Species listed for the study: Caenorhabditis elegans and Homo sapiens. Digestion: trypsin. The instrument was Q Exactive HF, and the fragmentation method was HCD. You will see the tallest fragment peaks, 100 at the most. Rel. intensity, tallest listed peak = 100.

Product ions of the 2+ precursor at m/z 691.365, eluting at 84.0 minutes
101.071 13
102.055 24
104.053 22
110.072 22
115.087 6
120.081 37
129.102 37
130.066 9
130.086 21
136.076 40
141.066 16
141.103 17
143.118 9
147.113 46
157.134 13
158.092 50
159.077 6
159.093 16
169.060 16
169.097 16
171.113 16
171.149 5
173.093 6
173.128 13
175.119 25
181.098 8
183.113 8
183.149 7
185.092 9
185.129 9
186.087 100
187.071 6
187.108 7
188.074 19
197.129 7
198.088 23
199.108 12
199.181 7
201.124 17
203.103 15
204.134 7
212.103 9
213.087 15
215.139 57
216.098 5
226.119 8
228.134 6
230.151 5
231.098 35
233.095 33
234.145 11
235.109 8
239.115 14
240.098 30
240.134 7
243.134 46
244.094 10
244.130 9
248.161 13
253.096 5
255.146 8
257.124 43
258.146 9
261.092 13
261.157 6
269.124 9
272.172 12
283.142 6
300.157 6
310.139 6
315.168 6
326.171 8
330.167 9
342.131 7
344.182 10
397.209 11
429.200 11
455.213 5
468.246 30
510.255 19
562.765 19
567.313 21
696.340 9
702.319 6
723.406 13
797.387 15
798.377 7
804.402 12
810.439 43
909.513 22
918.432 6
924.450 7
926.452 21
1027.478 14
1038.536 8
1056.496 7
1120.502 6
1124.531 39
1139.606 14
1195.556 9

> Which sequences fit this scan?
{"LETEVSGVVGYTK": 0.99}

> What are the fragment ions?
147.113 y1 +K, 248.161 y2 +T, 468.246 y4 +GY, 567.313 y5 +V, 723.406 y7 +GV, 810.439 y8 +S, 909.513 y9 +V, 1038.536 y10 +E, 1139.606 y11 +T, 243.134 b2 +LE, 344.182 b3 +T, 129.102 y1-H2O, 130.086 y1-NH3, 230.151 y2-H2O, 397.209 y8-NH3++, 326.171 b3-H2O, 455.213 b4-H2O, 215.139 a2, 226.119 internal VSG-H2O, 244.130 internal VSG, 330.167 internal TEV, 102.055 E immonium, 136.076 Y immonium

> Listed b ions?
b2 and b3.

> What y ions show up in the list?
y1, y2, y4, y5, y7, y8, y9, y10 and y11.

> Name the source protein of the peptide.
PX domain-containing protein (snx-1, Q9GYJ9, Caenorhabditis elegans), residues 112 to 124.